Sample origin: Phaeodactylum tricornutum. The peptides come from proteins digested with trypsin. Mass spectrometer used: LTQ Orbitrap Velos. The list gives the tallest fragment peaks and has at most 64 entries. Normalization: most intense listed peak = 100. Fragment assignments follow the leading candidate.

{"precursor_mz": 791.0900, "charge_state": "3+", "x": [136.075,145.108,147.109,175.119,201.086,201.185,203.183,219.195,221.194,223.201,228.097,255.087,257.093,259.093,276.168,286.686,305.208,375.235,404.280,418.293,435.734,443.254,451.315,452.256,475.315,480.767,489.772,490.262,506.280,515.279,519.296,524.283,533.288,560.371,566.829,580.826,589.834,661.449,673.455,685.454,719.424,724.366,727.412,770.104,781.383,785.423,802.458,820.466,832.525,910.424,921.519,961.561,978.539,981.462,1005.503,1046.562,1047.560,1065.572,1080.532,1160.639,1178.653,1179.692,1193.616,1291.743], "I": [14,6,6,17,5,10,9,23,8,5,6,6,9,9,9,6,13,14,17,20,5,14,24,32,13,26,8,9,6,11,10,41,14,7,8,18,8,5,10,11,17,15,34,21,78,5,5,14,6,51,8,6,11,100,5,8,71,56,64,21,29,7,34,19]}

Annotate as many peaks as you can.
y1 at 175.119, y2 at 276.168, y3 at 375.235, y4 at 490.262, y6 at 724.366, y7 at 781.383, y8 at 910.424, y9 at 981.462, y10 at 1080.532, y11 at 1193.616, b1 at 418.293, b4 at 719.424, b5 at 820.466, b6 at 921.519, b7 at 978.539, b8 at 1065.572, b9 at 1178.653, b10 at 1291.743, b5-H2O at 802.458, b8-H2O at 1047.560, b9-H2O at 1160.639, prec-NH3(3+) at 785.423, AQ[Deamidated] internal at 201.086

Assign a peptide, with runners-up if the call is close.
[iTRAQ8plex]-LTAQ[Deamidated]TTGSILVAEGSFDVTR
Reliability: fairly high
Could also be: n/a

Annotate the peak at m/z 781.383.
The ion y7 accounts for m/z 781.383: the last 7 residues (GSFDVTR), charge 1+.

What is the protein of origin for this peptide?
Uncharacterized protein (PTTT1_LOCUS22621, A0A8J9X3V9), residues 128 to 147.